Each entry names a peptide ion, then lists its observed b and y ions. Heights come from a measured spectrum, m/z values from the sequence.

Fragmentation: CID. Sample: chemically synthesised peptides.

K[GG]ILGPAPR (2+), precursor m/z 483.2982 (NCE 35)
175.119 : 1 "y1"
272.172 : 10 "y2"
356.229 : 35 "b2"
440.262 : 16 "y4"
469.313 : 43 "b3"
497.283 : 59 "y5"
526.335 : 8 "b4"
610.367 : 100 "y6"
694.425 : 7 "b6"
723.451 : 4 "y7"

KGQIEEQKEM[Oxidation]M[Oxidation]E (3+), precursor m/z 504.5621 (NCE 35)
148.060 : 6 "y1"
278.658 : 6 "b5²⁺"
295.096 : 10 "y2"
314.182 : 4 "b3"
343.179 : 4 "b6²⁺"
407.209 : 12 "b7²⁺"
414.167 : 10 "y6²⁺"
427.266 : 19 "b4"
442.131 : 6 "y3"
471.256 : 15 "b8²⁺"
478.689 : 12 "y7²⁺"
535.777 : 15 "b9²⁺"
543.210 : 4 "y8²⁺"
556.309 : 19 "b5"
571.174 : 8 "y4"
599.752 : 2 "y9²⁺"
609.295 : 48 "b10²⁺"
663.781 : 2 "y10²⁺"
682.813 : 100 "b11²⁺"
685.352 : 15 "b6"
692.292 : 15 "y11²⁺"
699.269 : 19 "y5"
813.410 : 10 "b7"
827.327 : 8 "y6"
956.370 : 2 "y7"

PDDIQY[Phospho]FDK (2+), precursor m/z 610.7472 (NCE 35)
213.087 : 23 "b2"
262.140 : 13 "y2"
328.114 : 98 "b3"
390.652 : 9 "y5²⁺"
409.208 : 33 "y3"
441.198 : 36 "b4"
447.194 : 1 "y6²⁺"
504.707 : 1 "y7²⁺"
562.221 : 5 "y8²⁺"
569.257 : 32 "b5"
652.238 : 88 "y4"
780.296 : 81 "y5"
812.286 : 31 "b6"
893.380 : 66 "y6"
959.355 : 18 "b7"
1008.407 : 100 "y7"
1074.382 : 60 "b8"
1123.434 : 55 "y8"

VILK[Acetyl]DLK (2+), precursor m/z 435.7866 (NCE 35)
147.113 : 2 "y1"
213.160 : 27 "b2"
260.197 : 13 "y2"
326.244 : 5 "b3"
329.710 : 8 "y5²⁺"
375.224 : 4 "y3"
386.252 : 2 "y6²⁺"
496.349 : 3 "b4"
545.329 : 13 "y4"
611.376 : 15 "b5"
658.413 : 100 "y5"
724.460 : 4 "b6"
771.497 : 3 "y6"

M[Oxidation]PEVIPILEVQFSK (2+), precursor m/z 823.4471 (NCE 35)
245.095 : 1 "b2"
374.138 : 4 "b3"
381.213 : 2 "y3"
473.206 : 16 "b4"
509.272 : 2 "y4"
530.805 : 3 "y9²⁺"
586.291 : 28 "b5"
587.348 : 6 "y10²⁺"
608.340 : 3 "y5"
737.383 : 3 "y6"
749.929 : 1 "y13²⁺"
796.427 : 2 "b7"
850.467 : 4 "y7"
909.511 : 2 "b8"
963.551 : 1 "y8"
1038.554 : 2 "b9"
1060.604 : 100 "y9"
1137.622 : 2 "b10"
1173.688 : 25 "y10"
1272.756 : 8 "y11"
1401.799 : 3 "y12"

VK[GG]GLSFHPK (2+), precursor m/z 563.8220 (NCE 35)
244.166 : 100 "y2"
342.214 : 8 "b2"
381.224 : 2 "y3"
399.235 : 2 "b3"
442.243 : 3 "b7²⁺"
512.319 : 6 "b4"
514.288 : 23 "y8²⁺"
528.293 : 3 "y4"
599.351 : 2 "b5"
615.325 : 12 "y5"
728.409 : 5 "y6"
746.420 : 3 "b6"
785.430 : 62 "y7"
883.478 : 21 "b7"
980.531 : 1 "b8"

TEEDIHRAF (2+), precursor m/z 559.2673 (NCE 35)
166.086 : 3 "y1"
231.098 : 26 "b2"
237.123 : 6 "y2"
265.645 : 3 "y4²⁺"
322.187 : 6 "y5²⁺"
360.140 : 7 "b3"
379.701 : 4 "y6²⁺"
393.224 : 50 "y3"
441.209 : 52 "b7²⁺"
444.222 : 54 "y7²⁺"
475.167 : 29 "b4"
476.728 : 100 "b8²⁺"
508.743 : 19 "y8²⁺"
530.283 : 81 "y4"
588.251 : 6 "b5"
643.367 : 29 "y5"
725.310 : 22 "b6"
758.394 : 31 "y6"
881.411 : 15 "b7"
887.437 : 48 "y7"
952.448 : 3 "b8"

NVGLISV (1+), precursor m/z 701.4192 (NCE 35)
214.119 : 7 "b2"
271.140 : 20 "b3"
318.202 : 2 "y3"
384.224 : 63 "b4"
431.286 : 2 "y4"
488.308 : 8 "y5"
497.308 : 100 "b5"
584.340 : 38 "b6"
587.376 : 3 "y6"

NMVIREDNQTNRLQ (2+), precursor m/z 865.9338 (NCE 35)
246.091 : 2 "b2"
260.160 : 1 "y2"
345.159 : 11 "b3"
416.262 : 4 "y3"
458.243 : 2 "b4"
530.305 : 6 "y4"
550.761 : 1 "b9²⁺"
601.285 : 1 "b10²⁺"
614.344 : 19 "b5"
631.352 : 8 "y5"
637.316 : 5 "y10²⁺"
693.858 : 5 "y11²⁺"
736.357 : 70 "b12²⁺"
743.387 : 19 "b6"
759.411 : 6 "y6"
792.899 : 58 "b13²⁺"
808.912 : 6 "y13²⁺"
858.414 : 100 "b7"
873.454 : 88 "y7"
972.457 : 10 "b8"
988.481 : 16 "y8"
1100.515 : 12 "b9"
1117.523 : 18 "y9"
1201.563 : 5 "b10"
1315.606 : 6 "b11"
1471.707 : 1 "b12"

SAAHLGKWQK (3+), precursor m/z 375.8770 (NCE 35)
147.113 : 2 "y1"
159.076 : 8 "b2"
230.114 : 1 "b3"
323.687 : 5 "y5²⁺"
333.190 : 2 "b7²⁺"
367.172 : 4 "b4"
448.759 : 20 "y7²⁺"
461.251 : 2 "y3"
480.257 : 1 "b5"
484.277 : 100 "y8²⁺"
490.259 : 2 "b9²⁺"
519.796 : 18 "y9²⁺"
646.367 : 2 "y5"
759.451 : 2 "y6"

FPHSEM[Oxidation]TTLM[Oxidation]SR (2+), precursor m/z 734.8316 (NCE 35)
598.262 : 1 "b5"
604.260 : 15 "b10²⁺"
612.771 : 100 "y10²⁺"
661.297 : 4 "y11²⁺"
871.401 : 2 "y7"
1000.444 : 3 "y8"
1087.476 : 3 "y9"
1224.535 : 1 "y10"